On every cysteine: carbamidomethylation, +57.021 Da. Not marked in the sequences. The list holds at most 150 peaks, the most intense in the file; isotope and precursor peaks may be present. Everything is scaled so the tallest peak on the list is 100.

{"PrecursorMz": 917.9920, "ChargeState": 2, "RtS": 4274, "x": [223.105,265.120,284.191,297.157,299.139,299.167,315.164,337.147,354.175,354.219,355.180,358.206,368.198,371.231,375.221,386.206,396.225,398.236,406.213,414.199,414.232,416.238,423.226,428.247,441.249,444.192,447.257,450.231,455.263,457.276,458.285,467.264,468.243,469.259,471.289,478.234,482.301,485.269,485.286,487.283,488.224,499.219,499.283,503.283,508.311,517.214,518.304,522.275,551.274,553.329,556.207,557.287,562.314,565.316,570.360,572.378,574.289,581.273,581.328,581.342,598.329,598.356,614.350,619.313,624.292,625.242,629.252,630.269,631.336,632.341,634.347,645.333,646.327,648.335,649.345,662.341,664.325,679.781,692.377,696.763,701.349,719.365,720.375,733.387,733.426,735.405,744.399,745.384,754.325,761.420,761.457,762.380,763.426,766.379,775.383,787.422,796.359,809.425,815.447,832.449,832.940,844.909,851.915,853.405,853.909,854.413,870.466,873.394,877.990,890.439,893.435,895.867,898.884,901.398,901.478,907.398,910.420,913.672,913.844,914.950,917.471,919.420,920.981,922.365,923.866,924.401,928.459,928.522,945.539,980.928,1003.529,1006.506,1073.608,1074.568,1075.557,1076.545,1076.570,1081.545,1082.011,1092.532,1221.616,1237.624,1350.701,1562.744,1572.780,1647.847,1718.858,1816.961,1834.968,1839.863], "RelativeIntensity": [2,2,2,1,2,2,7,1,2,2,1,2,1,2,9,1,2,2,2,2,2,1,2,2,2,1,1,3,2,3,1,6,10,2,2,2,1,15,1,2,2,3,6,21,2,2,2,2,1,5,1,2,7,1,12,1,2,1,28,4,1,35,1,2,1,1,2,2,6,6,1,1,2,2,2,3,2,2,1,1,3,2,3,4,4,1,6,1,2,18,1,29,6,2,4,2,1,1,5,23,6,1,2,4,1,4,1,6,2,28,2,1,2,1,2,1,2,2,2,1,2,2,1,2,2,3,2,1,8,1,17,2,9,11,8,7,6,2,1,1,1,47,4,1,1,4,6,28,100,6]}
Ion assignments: 375.221: y3, 503.283: y5, 631.336: y6, 762.380: y7, 890.439: y8, 1003.529: y9, 1074.568: y10, 1237.624: y11, 619.313: y11^2+, 1350.701: y12, 832.940: y15^2+, 284.191: b3, 371.231: b4, 485.269: b5, 598.356: b6, 761.420: b7, 832.449: b8, 945.539: b9, 1073.608: b10, 428.247: y4-H2O, 1647.847: y15-NH3, 1718.858: y16-NH3, 467.264: b5-H2O, 468.243: b5-NH3, 581.328: b6-NH3, 744.399: b7-NH3, 928.522: b9-NH3, 1572.780: b15-NH3, 457.276: a5, 570.360: a6, 733.426: a7, 1834.968: parent, 297.157: int. LSN-H2O, 315.164: int. LSN
Ranked matches:
* VALSNIYALQMQGAEVK - confident
Modifications: none
Molecular formula: C81H135N21O25S
Precursor error: +1.9 ppm
Share of listed intensity explained: 63%
Bond coverage: 12 of 16
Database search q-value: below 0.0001
Source protein: Aspartate carbamoyltransferase catalytic subunit (pyrB, A5FB79)
Protein positions: 171-187
Organism: Flavobacterium johnsoniae
Neutral mass: 1833.969 Da
Order not shown by the fragments: V1-A2, G13-A14, E15-K17

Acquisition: Taxon: Flavobacterium johnsoniae. Experimental condition: medium: CYE medium. Digested with trypsin. Instrument used: timsTOF Pro.